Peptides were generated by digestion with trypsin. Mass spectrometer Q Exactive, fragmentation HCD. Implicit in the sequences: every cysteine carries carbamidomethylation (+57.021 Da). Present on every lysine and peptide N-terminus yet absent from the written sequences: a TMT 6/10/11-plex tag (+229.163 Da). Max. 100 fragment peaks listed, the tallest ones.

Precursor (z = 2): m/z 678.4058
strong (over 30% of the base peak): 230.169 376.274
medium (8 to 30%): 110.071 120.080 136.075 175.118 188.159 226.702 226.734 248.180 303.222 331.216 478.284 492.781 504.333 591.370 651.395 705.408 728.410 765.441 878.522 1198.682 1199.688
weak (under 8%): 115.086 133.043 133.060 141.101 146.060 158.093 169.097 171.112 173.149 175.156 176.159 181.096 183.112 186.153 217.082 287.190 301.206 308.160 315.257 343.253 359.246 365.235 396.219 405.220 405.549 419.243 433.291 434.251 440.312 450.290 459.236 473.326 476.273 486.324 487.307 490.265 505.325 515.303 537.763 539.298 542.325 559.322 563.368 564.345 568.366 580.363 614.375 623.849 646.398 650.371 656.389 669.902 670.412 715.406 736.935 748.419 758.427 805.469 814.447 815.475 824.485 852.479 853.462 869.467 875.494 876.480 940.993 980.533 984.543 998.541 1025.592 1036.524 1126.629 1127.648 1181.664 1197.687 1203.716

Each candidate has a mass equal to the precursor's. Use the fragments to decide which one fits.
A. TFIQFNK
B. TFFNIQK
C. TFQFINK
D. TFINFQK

TFINFQK, labeled D. Ion matches (b and y): 8 for A, 8 for B, 6 for C and 12 for D.

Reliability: 99%
Interpreted peaks:
* 120.080 = immonium F
* 230.169 = intact tag
* 303.222 = a1
* 331.216 = b1
* 359.246 = y1-NH3
* 376.274 = y1
* 450.290 = a2
* 478.284 = b2
* 486.324 = y2-H2O
* 487.307 = y2-NH3
* 504.333 = y2
* 563.368 = a3
* 591.370 = b3
* 651.395 = y3
* 705.408 = b4
* 748.419 = y4-NH3
* 765.441 = y4
* 824.485 = a5
* 852.479 = b5
* 878.522 = y5
* 980.533 = b6
* 1025.592 = y6